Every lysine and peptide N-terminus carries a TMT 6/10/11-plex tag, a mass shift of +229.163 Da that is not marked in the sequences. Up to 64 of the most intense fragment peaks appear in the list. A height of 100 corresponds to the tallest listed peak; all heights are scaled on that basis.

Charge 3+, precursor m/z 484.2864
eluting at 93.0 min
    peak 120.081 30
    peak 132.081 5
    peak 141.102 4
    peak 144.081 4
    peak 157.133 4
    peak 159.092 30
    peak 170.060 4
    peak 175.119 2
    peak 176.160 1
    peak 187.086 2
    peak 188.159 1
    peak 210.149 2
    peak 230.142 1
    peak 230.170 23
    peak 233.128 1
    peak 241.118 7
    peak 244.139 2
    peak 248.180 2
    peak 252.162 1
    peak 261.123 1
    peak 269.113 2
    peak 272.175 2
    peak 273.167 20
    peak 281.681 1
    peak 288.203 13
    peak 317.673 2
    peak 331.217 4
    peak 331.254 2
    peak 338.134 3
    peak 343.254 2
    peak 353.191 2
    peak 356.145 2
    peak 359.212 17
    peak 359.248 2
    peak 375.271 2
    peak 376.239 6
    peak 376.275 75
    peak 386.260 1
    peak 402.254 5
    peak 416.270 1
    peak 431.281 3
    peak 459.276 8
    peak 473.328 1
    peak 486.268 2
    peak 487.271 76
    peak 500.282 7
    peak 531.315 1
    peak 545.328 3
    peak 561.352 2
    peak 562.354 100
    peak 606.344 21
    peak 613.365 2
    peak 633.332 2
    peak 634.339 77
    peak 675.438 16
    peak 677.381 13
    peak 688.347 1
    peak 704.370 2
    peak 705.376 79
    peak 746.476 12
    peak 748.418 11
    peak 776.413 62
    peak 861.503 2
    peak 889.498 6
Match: EQFAALWK
Estimated confidence: 99%
Modified residues: only the fixed ones; Molecular formula: C64[13C]8H109N13[15N]2O16; Precursor error: -0.8 ppm; Share of listed intensity explained: 86%; Bond coverage: 7 of 7; Measured neutral mass: 1449.837 Da
Ions assigned:
- y1, 376.28
- y2, 562.35
- y2^2, 281.68
- y3, 675.44
- y4, 746.48
- b1, 359.21
- b2, 487.27
- b3, 634.34
- b4, 705.38
- b5, 776.41
- b6, 889.50
- y1-NH3, 359.25
- y2-NH3, 545.33
- y2-NH3^2, 273.17
- b4-NH3, 688.35
- a1, 331.22
- a2, 459.28
- a3, 606.34
- a4, 677.38
- a5, 748.42
- a6, 861.50
- F immonium, 120.08
- W immonium, 159.09
- cleaved tag, 230.17

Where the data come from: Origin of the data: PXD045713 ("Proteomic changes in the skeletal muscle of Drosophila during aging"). Sample source (organism): Drosophila melanogaster. Sample details: run type: fraction series; strain: w1118; material: thorax (skeletal muscle), male; mixed conditions: age 1 week and 8 weeks; fraction: 7. The sample was digested using trypsin. Acquired on Orbitrap Fusion with HCD.